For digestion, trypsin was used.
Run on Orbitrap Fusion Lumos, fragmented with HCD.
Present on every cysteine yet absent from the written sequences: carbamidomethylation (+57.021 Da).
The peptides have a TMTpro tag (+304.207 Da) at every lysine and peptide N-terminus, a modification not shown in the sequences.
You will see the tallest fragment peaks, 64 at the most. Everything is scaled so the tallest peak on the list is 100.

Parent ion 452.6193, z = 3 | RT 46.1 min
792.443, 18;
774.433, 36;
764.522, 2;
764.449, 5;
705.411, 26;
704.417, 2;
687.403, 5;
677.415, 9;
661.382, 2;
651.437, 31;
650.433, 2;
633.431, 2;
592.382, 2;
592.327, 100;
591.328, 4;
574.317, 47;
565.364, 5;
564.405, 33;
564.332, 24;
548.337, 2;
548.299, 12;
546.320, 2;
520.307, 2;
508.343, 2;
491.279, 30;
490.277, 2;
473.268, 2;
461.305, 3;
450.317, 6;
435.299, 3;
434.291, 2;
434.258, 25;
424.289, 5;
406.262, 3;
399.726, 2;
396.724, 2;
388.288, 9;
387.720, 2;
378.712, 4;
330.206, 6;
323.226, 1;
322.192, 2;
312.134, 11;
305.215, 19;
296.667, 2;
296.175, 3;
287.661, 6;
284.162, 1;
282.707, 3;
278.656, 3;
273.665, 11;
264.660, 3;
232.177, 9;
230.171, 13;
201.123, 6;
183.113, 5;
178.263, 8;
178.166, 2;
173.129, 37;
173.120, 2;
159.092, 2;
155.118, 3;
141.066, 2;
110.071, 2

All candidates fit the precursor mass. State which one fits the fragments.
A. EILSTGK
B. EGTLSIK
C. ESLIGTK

Option B: EGTLSIK.

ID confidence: very high, 99%
Annotated peaks: 564.41 is y2; 282.71 is y2++; 651.44 is y3; 764.52 is y4; 434.26 is b1; 491.28 is b2; 592.33 is b3; 705.41 is b4; 792.44 is b5; 434.29 is y1-NH3; 633.43 is y3-H2O; 473.27 is b2-H2O; 574.32 is b3-H2O; 687.40 is b4-H2O; 774.43 is b5-H2O; 406.26 is a1; 564.33 is a3; 677.42 is a4; 764.45 is a5; 173.13 is int. LS-CO; 183.11 is int. LS-H2O; 201.12 is int. LS; 305.22 is cleaved tag